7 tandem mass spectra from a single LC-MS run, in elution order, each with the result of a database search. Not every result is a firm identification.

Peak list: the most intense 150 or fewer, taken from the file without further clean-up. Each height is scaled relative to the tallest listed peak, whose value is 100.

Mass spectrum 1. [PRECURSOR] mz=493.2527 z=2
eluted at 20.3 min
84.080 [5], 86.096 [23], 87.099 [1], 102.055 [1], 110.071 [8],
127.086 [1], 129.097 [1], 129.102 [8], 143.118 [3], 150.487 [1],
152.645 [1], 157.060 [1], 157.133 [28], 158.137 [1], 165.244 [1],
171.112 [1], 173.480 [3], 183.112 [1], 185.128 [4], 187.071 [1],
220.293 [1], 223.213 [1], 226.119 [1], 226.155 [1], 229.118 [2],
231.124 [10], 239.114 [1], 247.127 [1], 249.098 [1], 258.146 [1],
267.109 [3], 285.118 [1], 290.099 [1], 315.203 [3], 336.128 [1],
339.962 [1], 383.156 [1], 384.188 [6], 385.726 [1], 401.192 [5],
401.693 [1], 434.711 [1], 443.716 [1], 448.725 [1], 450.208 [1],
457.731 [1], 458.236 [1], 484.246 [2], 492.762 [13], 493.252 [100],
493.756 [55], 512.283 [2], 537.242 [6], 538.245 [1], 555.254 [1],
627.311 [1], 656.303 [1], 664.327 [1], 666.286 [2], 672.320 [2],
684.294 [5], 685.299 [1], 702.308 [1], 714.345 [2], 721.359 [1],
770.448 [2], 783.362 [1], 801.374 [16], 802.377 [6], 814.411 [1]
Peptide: AISSDKHEV 99%
Peaks accounted for: 493.252 -> parent++, 493.756 -> parent++ M+1, 157.133 -> a2, 86.096 -> Imm-L/I, 801.374 -> y7, 110.071 -> Imm-H, 384.188 -> y3, 802.377 -> y7 M+1, 84.080 -> Imm-K-NH3, 401.192 -> y7++, 185.128 -> b2, 267.109 -> internal HE, 484.246 -> parent-H2O++, 714.345 -> y6, 229.118 -> y2-H2O, 512.283 -> y4, 401.693 -> y7++ M+1, 434.711 -> b8++, 721.359 -> b7-H2O, 239.114 -> internal HE-CO, 783.362 -> y7-H2O, 158.137 -> a2 M+1, 457.731 -> y8++, 627.311 -> y5, 249.098 -> internal HE-H2O, 458.236 -> y8++ M+1, 247.127 -> y2, 290.099 -> internal SSD, 448.725 -> y8-H2O++, 102.055 -> Imm-E, 87.099 -> Imm-L/I M+1

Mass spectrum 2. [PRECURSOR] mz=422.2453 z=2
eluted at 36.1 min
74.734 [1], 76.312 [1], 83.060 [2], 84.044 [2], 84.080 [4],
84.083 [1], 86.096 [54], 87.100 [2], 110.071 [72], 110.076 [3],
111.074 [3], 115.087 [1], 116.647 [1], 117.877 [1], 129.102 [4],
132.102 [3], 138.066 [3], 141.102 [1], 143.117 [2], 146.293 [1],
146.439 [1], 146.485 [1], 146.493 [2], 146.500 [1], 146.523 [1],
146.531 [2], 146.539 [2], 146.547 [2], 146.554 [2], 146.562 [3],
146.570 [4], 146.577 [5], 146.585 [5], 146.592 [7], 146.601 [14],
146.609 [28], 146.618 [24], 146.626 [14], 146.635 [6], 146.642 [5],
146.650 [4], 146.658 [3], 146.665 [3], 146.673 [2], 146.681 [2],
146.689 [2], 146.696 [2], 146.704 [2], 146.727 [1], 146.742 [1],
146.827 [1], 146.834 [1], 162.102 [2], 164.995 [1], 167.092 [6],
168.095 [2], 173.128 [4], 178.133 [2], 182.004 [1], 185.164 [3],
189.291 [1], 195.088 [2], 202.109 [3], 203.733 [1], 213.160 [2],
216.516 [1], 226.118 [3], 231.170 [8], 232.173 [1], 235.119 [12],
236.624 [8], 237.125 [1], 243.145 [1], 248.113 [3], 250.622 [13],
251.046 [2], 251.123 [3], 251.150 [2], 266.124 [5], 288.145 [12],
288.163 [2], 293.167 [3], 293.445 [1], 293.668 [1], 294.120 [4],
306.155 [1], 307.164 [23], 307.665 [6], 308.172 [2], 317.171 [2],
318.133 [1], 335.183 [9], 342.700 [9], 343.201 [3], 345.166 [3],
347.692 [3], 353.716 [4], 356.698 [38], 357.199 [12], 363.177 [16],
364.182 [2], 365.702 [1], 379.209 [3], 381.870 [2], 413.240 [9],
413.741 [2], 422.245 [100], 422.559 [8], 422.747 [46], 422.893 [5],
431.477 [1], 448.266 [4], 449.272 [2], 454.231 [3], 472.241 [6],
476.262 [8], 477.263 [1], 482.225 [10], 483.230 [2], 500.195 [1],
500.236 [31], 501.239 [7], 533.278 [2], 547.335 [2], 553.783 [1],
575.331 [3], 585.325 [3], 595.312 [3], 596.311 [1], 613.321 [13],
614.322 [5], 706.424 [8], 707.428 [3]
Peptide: HPAGHLVL 95%
Peaks accounted for: 422.245 -> parent++, 110.071 -> Imm-H, 86.096 -> Imm-L/I, 422.747 -> parent++ M+1, 356.698 -> b7++, 500.236 -> b5, 307.164 -> b6++, 363.177 -> b4, 250.622 -> b5++, 613.321 -> b6, 288.145 -> b3-H2O, 235.119 -> b2, 357.199 -> b7++ M+1, 482.225 -> b5-H2O, 335.183 -> a4, 413.240 -> parent-H2O++, 706.424 -> y7, 231.170 -> y2, 476.262 -> internal PAGHL, 501.239 -> b5 M+1, 307.665 -> b6++ M+1, 167.092 -> internal GH-CO, 472.241 -> a5, 266.124 -> internal AGH, 614.322 -> b6 M+1, 353.716 -> y7++, 345.166 -> b4-H2O, 585.325 -> a6, 575.331 -> internal PAGHLV, 595.312 -> b6-H2O, 226.118 -> internal PAG, 707.428 -> y7 M+1, 251.123 -> b5++ M+1, 347.692 -> b7-H2O++, 132.102 -> y1, 111.074 -> Imm-H M+1, 379.209 -> internal AGHL, 308.172 -> internal GHL, 413.741 -> parent-H2O++ M+1, 251.150 -> internal HL, 87.100 -> Imm-L/I M+1, 364.182 -> b4 M+1, 213.160 -> y2-H2O, 195.088 -> internal GH, 483.230 -> b5-H2O M+1, 168.095 -> internal GH-CO M+1, 306.155 -> b3, 477.263 -> internal PAGHL M+1, 232.173 -> y2 M+1, 596.311 -> b6-H2O M+1

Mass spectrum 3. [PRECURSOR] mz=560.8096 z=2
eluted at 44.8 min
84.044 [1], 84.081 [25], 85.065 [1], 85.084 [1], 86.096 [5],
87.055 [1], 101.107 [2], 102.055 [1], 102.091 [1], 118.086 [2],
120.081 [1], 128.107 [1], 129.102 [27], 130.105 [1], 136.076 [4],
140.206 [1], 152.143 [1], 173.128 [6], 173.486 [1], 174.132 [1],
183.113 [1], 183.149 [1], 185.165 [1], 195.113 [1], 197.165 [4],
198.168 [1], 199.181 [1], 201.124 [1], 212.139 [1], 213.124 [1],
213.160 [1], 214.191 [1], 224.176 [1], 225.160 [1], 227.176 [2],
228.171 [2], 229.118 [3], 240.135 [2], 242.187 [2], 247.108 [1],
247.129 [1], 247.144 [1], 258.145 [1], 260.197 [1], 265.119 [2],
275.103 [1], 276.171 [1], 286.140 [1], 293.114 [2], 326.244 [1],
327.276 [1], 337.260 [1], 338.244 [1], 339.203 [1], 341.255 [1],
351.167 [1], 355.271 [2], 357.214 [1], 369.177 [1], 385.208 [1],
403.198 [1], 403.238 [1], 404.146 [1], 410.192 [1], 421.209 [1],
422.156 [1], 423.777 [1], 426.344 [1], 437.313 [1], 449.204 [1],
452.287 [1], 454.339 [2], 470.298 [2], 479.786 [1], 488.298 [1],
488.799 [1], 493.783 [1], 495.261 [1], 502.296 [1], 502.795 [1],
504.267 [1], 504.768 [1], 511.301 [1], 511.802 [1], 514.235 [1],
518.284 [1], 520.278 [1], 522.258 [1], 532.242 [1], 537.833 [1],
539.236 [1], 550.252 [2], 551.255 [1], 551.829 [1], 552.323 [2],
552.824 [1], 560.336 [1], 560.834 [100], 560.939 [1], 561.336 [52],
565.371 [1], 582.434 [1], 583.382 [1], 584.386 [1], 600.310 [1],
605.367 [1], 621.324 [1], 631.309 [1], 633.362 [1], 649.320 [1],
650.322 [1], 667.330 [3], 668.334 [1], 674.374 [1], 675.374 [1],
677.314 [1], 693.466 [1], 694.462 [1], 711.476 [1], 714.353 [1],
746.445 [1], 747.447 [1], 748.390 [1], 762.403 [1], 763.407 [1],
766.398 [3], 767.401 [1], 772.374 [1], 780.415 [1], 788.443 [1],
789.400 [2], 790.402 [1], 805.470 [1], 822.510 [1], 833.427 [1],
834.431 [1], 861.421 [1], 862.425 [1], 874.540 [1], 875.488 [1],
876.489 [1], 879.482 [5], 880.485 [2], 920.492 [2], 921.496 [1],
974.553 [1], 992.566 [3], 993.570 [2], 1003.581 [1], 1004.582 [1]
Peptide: SIDQRNFKL 90%
Peaks accounted for: 84.081 -> Imm-K-NH3, 173.128 -> a2, 86.096 -> Imm-L/I, 920.492 -> y7, 101.107 -> Imm-K, 183.113 -> b2-H2O, 201.124 -> b2, 861.421 -> b7, 833.427 -> a7, 805.470 -> y6, 84.044 -> Imm-Q-NH3, 714.353 -> b6, 85.084 -> Imm-K-NH3 M+1, 260.197 -> y2, 120.081 -> Imm-F, 495.261 -> b8++, 921.496 -> y7 M+1, 87.055 -> Imm-N, 834.431 -> a7 M+1, 174.132 -> a2 M+1, 403.238 -> y6++, 600.310 -> b5, 788.443 -> y6-NH3, 862.425 -> b7 M+1
Another precursor seems to contribute: KLIVKEYEV [z=2] - 118.086 -> y1, 242.187 -> b2, 247.129 -> y2, 355.271 -> b3, 410.192 -> y3, 454.339 -> b4, 539.236 -> y4, 582.434 -> b5, 667.330 -> y5, 711.476 -> b6, 766.398 -> y6, 874.540 -> b7, 879.482 -> y7, 992.566 -> y8, 1003.581 -> b8

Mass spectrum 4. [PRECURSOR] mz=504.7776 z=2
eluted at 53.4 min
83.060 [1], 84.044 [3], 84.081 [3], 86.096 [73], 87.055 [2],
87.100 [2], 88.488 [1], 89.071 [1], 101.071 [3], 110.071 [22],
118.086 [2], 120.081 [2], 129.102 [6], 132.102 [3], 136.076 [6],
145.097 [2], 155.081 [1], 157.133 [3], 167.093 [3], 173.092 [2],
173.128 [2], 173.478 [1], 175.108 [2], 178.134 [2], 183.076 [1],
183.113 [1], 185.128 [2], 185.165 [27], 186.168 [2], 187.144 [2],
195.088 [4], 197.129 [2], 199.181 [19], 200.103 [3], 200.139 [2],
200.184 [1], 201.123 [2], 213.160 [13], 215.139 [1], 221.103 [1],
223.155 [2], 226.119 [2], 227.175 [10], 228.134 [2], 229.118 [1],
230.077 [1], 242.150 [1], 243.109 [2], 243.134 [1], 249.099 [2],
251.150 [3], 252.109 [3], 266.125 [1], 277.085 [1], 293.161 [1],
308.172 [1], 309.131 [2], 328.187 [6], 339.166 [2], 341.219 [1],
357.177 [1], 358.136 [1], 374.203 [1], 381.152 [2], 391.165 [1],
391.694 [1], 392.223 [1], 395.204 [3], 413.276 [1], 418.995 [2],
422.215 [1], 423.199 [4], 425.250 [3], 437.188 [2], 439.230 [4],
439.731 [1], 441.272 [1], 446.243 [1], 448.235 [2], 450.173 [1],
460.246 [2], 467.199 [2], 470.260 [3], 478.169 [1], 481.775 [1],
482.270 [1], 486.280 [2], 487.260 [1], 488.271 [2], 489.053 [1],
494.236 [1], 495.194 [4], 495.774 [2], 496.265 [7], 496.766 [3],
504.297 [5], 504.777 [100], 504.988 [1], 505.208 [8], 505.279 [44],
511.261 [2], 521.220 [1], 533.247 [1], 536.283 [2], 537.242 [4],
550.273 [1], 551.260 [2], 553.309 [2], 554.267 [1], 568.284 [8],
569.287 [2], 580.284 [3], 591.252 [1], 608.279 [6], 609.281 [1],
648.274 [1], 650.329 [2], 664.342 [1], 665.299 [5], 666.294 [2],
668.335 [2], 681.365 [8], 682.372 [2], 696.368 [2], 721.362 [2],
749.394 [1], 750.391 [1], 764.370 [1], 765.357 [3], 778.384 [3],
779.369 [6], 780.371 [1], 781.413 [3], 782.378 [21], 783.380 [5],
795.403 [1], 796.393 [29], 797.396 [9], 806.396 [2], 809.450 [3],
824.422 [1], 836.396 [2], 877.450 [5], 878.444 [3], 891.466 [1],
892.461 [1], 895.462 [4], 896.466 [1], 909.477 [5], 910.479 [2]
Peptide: VLDIGHNQI 99%
Peaks accounted for: 504.777 -> parent++, 86.096 -> Imm-L/I, 505.279 -> parent++ M+1, 796.393 -> y7, 185.165 -> a2, 110.071 -> Imm-H, 213.160 -> b2, 797.396 -> y7 M+1, 681.365 -> y6, 568.284 -> y5, 496.265 -> parent-NH3++, 779.369 -> y7-NH3, 328.187 -> b3, 909.477 -> y8, 877.450 -> b8, 439.230 -> b8++, 423.199 -> internal DIGH, 195.088 -> internal GH, 132.102 -> y1, 496.766 -> parent-NH3++ M+1, 167.093 -> internal GH-CO, 101.071 -> Imm-Q, 778.384 -> y7-H2O, 84.044 -> Imm-Q-NH3, 252.109 -> internal HN, 87.100 -> Imm-L/I M+1, 201.123 -> internal LD-CO, 186.168 -> a2 M+1, 495.774 -> parent-H2O++, 309.131 -> internal GHN, 551.260 -> y5-NH3, 511.261 -> y4, 910.479 -> y8 M+1, 87.055 -> Imm-N, 569.287 -> y5 M+1, 437.188 -> internal GHNQ, 243.109 -> internal NQ, 682.372 -> y6 M+1, 229.118 -> internal LD, 308.172 -> internal IGH, 494.236 -> y4-NH3, 374.203 -> y3, 891.466 -> y8-H2O, 242.150 -> y2-H2O, 422.215 -> internal IGHN, 357.177 -> y3-NH3, 439.731 -> b8++ M+1, 413.276 -> a4, 243.134 -> y2-NH3, 780.371 -> y7-NH3 M+1, 749.394 -> b7, 664.342 -> y6-NH3, 441.272 -> b4

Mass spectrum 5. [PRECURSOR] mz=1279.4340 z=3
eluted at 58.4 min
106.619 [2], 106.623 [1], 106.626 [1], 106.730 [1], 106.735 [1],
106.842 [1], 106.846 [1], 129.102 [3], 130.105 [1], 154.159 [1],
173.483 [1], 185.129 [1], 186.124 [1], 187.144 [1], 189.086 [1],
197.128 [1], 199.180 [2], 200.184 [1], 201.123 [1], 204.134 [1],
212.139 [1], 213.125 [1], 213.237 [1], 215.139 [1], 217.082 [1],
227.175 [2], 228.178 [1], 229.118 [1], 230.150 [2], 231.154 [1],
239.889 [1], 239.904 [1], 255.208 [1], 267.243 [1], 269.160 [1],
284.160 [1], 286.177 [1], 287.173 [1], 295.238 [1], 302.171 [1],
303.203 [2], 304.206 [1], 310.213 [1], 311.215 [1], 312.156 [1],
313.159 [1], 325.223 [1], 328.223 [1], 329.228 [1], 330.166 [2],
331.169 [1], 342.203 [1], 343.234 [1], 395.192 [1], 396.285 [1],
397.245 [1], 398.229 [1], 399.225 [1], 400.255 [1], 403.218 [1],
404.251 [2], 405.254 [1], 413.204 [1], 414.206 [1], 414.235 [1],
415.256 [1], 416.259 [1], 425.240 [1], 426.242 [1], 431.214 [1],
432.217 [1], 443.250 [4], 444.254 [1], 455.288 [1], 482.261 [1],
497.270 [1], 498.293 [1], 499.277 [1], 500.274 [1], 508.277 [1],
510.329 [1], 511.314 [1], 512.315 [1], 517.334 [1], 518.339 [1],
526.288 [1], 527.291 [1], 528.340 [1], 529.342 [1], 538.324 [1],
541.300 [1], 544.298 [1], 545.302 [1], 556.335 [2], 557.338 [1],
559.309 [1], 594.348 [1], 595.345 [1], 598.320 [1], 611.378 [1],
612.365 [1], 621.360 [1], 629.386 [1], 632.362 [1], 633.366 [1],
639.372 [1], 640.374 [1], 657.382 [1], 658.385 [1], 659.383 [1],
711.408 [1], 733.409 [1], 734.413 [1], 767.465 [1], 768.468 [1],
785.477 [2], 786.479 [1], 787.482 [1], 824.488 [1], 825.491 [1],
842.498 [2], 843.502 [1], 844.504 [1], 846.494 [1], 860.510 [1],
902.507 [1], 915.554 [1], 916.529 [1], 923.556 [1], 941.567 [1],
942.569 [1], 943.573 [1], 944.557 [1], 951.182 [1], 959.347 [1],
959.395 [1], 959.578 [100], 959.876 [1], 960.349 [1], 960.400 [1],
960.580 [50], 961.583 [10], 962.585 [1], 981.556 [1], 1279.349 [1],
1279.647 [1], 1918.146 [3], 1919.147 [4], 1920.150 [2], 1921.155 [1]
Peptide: unassigned

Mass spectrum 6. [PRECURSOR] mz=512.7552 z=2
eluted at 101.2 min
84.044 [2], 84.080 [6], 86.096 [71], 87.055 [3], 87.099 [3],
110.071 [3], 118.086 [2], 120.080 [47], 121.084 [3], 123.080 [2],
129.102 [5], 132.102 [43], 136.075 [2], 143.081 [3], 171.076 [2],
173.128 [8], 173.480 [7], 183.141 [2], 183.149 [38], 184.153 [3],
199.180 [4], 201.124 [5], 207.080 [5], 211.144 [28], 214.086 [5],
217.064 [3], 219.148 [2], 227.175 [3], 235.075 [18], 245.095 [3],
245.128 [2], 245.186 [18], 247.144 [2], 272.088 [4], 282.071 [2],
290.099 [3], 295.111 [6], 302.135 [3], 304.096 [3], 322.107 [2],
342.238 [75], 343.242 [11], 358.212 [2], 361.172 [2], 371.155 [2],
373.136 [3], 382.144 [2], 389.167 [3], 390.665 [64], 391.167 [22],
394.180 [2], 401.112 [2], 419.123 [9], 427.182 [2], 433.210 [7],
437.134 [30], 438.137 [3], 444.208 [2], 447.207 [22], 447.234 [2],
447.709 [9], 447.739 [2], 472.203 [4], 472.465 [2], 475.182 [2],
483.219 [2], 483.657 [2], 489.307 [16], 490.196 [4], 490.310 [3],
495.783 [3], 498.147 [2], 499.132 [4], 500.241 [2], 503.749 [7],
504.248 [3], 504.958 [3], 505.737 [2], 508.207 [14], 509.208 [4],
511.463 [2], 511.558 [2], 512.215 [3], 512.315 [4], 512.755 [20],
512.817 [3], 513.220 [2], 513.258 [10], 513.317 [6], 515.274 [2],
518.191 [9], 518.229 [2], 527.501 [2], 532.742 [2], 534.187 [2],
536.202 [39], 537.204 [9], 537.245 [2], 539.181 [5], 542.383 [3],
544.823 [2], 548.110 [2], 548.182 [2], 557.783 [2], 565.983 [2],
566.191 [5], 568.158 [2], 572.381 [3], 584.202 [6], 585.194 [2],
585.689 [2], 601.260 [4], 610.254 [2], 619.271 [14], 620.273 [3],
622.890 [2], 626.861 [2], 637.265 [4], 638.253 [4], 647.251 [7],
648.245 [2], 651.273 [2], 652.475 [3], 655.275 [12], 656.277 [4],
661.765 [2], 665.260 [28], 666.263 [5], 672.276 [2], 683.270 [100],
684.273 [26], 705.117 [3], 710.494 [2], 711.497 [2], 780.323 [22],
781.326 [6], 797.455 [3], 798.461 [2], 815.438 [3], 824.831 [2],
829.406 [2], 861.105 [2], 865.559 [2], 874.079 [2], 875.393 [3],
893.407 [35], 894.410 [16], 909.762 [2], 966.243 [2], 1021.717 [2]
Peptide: M(+15.99)SSDVFPLL 98%
Peaks accounted for: 683.270 -> b6, 342.238 -> y3, 86.096 -> Imm-L/I, 120.080 -> Imm-F, 132.102 -> y1, 536.202 -> b5, 183.149 -> internal PL-CO, 893.407 -> b8, 437.134 -> b4, 665.260 -> b6-H2O, 211.144 -> internal PL, 684.273 -> b6 M+1, 780.323 -> b7, 512.755 -> parent++, 245.186 -> y2, 235.075 -> b2, 894.410 -> b8 M+1, 489.307 -> y4, 508.207 -> a5, 619.271 -> b6-CH4SO, 655.275 -> a6, 343.242 -> y3 M+1, 513.258 -> parent++ M+1, 419.123 -> b4-H2O, 518.191 -> b5-H2O, 537.204 -> b5 M+1, 503.749 -> parent-H2O++, 781.326 -> b7 M+1, 666.263 -> b6-H2O M+1, 207.080 -> a2, 272.088 -> internal SSD-H2O, 509.208 -> a5 M+1, 472.203 -> b5-CH4SO, 656.277 -> a6 M+1, 290.099 -> internal SSD, 217.064 -> b2-H2O, 304.096 -> b3-H2O, 184.153 -> internal PL-CO M+1, 87.099 -> Imm-L/I M+1, 389.167 -> internal SSDV, 121.084 -> Imm-F M+1, 490.310 -> y4 M+1, 504.248 -> parent-H2O++ M+1, 227.175 -> y2-H2O, 438.137 -> b4 M+1, 620.273 -> b6-CH4SO M+1, 875.393 -> b8-H2O, 373.136 -> b4-CH4SO, 302.135 -> internal SDV, 245.128 -> internal FP, 829.406 -> b8-CH4SO, 322.107 -> b3, 247.144 -> internal VF, 358.212 -> internal FPL, 171.076 -> b2-CH4SO, 219.148 -> internal VF-CO

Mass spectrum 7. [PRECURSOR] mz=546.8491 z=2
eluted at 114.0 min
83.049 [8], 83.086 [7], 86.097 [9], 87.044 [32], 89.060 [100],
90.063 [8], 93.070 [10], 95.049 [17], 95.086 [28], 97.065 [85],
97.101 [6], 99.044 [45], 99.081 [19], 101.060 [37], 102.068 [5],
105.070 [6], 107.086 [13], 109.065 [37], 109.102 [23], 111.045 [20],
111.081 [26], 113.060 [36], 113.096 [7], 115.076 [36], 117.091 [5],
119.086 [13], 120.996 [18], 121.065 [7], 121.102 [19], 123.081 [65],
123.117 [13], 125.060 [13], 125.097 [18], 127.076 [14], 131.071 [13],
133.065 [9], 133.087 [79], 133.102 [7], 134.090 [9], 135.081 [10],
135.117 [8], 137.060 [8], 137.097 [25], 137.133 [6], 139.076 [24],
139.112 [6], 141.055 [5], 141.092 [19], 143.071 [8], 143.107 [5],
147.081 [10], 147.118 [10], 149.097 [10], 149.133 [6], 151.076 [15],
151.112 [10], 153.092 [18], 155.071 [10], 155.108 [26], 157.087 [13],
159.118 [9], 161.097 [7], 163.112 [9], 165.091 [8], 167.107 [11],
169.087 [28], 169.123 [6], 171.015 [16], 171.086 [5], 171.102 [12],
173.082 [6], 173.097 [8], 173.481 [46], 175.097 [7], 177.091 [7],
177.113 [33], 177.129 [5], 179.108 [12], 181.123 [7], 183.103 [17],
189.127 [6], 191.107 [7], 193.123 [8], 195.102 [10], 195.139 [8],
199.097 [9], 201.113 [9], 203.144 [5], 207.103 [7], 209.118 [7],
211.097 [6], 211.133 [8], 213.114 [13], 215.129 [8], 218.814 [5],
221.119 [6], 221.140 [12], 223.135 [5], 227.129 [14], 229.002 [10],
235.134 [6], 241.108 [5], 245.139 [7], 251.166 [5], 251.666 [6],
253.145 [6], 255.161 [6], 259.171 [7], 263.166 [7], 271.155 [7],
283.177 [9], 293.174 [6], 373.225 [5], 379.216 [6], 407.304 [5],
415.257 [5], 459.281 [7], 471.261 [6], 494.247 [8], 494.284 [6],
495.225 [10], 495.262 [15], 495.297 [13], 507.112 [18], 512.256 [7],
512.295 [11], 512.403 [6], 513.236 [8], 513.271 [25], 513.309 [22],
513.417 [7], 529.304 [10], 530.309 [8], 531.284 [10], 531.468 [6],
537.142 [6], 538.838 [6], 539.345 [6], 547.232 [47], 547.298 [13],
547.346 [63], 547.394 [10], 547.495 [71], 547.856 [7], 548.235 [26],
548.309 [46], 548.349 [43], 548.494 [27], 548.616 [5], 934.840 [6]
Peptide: unassigned

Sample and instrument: This sample is of Homo sapiens origin. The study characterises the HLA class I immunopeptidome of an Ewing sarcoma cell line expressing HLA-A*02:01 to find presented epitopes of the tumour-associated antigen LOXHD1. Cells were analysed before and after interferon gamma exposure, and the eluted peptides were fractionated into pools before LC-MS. Experimental condition: run type: fraction series; strain: SK-N-MC expressing HLA-A*02:01; material: cells; health: Ewing sarcoma; treatment: interferon gamma; dose: 100 IU/mL; time: 24 h; extract: HLA class I peptides (bb7.2 immunoprecipitation); fraction: 8. A protease was not used on the sample before the peptides were measured. Data were collected with HCD fragmentation on Orbitrap Fusion.